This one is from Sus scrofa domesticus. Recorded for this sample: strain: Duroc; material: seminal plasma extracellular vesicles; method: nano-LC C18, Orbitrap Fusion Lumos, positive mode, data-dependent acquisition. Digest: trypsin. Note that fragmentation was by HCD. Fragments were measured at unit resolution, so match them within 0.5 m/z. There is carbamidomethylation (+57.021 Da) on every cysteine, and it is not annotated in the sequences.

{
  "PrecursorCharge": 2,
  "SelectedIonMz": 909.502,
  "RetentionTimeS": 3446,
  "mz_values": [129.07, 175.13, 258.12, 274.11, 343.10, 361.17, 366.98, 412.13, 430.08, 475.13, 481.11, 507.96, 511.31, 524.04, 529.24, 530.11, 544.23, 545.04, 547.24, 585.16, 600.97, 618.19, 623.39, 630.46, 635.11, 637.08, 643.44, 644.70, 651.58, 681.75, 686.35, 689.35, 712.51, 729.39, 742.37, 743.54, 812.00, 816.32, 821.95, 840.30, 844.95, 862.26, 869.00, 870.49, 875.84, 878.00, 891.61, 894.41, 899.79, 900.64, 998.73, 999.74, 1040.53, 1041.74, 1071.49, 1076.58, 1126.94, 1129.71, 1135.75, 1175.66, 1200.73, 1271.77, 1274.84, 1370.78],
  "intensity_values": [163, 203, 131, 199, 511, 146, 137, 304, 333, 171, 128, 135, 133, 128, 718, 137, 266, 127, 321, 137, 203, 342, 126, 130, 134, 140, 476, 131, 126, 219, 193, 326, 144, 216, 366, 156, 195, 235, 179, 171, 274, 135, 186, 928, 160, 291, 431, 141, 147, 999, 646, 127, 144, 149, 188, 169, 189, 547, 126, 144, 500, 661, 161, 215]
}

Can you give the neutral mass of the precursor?
The m/z less the proton mass (1.00728), all multiplied by 2, is 1816.989 Da.

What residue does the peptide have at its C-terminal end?
R, arginine.

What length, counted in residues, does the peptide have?
17 residues.

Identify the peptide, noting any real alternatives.
(ac)-SGSSSVAAMKKVVQQLR
Assignment confidence: very high, 99%

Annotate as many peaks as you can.
y1 (175.13); b3 (274.11); b4-H2O (343.10); b4 (361.17); b5-H2O (430.08); b6-H2O (529.24); b6-H2O M+1 (530.11); y4 (544.23); y4 M+1 (545.04); b6 (547.24); y10(2+) (600.97); b7 (618.19); y5 (643.44); b8 (689.35); y13(2+) (729.39); y6 (742.37); y6 M+1 (743.54); y16(2+) (844.95); y7 (870.49); prec-H2O(2+) (900.64); y8 (998.73); y8 M+1 (999.74); b11 (1076.58); y9 (1129.71); b12 (1175.66); y10 (1200.73); y11 (1271.77); y12 (1370.78)

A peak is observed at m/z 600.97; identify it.
The ion y10(2+) accounts for m/z 600.97: the last 10 residues (AMKKVVQQLR), charge 2+.